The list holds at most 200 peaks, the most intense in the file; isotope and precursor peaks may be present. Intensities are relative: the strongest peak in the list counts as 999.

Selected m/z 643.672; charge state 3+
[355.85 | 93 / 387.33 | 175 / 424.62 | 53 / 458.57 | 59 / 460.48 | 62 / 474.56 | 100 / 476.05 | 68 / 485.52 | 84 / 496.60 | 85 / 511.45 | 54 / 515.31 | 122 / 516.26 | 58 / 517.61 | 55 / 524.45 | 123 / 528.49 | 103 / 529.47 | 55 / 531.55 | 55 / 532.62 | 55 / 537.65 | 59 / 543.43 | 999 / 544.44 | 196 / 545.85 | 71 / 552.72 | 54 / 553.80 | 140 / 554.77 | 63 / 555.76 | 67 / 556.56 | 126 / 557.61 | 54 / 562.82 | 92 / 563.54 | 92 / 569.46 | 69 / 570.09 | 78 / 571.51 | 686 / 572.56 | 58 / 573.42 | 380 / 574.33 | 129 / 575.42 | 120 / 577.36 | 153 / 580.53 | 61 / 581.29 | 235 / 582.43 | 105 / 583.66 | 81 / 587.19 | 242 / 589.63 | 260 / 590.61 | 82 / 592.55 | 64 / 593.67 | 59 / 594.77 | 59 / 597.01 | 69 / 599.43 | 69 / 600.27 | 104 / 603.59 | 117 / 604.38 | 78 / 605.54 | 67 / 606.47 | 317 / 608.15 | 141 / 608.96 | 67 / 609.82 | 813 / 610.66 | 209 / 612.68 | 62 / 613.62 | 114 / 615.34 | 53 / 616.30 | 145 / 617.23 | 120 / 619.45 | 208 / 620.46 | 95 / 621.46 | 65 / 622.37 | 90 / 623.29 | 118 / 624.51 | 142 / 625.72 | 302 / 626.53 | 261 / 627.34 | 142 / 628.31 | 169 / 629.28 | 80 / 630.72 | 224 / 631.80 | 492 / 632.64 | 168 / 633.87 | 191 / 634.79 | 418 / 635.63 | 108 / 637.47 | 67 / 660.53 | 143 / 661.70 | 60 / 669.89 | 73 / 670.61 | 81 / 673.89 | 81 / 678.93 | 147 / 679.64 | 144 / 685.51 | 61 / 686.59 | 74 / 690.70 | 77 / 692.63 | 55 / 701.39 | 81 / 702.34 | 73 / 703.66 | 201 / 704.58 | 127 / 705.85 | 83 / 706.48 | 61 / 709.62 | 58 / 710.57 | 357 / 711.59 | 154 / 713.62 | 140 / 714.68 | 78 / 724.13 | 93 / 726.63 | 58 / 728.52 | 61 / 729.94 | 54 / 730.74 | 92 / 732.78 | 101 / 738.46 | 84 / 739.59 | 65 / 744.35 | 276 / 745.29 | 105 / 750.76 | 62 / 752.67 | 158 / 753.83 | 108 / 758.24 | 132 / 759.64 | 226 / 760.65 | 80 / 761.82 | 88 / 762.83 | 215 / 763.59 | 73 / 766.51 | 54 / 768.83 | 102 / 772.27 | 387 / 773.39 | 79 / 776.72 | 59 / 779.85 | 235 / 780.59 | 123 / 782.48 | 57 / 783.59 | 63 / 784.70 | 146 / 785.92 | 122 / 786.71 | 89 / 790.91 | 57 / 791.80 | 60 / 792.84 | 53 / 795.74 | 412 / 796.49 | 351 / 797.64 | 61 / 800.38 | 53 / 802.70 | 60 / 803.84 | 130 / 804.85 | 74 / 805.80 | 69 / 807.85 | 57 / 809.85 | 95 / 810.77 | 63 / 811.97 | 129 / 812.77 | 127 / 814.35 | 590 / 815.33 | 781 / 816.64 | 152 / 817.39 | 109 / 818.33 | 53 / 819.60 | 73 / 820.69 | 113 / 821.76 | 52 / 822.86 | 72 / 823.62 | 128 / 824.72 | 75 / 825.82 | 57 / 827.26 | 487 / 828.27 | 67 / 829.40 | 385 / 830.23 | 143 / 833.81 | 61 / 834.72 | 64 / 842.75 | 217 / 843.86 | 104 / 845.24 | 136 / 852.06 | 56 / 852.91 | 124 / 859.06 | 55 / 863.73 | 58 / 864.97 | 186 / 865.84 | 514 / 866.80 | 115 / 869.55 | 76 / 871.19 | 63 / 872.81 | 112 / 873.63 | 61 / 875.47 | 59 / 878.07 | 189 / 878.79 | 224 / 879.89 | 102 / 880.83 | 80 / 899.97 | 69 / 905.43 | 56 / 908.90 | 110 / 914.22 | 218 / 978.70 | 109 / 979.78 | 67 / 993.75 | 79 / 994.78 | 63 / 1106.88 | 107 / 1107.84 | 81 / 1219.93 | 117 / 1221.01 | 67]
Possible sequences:
1) LGTDHIDLLQIHWPDR: near certain, 99%
Modified residues: none; Molecular formula: C87H133N25O25; Bond coverage: 10 of 15; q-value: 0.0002; Order not shown by the fragments: G2-T3, D4-H5, W13-D15
Interpreted peaks: 387.33 is y3 or b4; 524.45 is b5; 573.42 is y4; 574.33 is y4 iso1; 589.63 is y9++; 606.47 is y15+++; 637.47 is b6; 703.66 is y11++; 710.57 is y5; 711.59 is y5 iso1; 752.67 is b7; 772.27 is y12++ or b13++; 820.69 is b14++ or y13-H2O++; 823.62 is y6; 824.72 is y6 iso1; 829.40 is y13++; 878.07 is b15++; 908.90 is y15++; 978.70 is b9; 979.78 is b9 iso1; 1106.88 is b10; 1107.84 is b10 iso1; 1219.93 is b11; 1221.01 is b11 iso1

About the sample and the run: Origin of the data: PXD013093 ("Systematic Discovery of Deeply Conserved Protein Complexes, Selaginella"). Sample from Selaginella moellendorffii. Sample conditions: run type: fraction series; material: green tissue; extract: native protein extract, size exclusion chromatography; fraction: SEC fraction 23. Protease for the digest: trypsin. The instrument used was Orbitrap Fusion Lumos. Fragment tolerance: 0.5 m/z.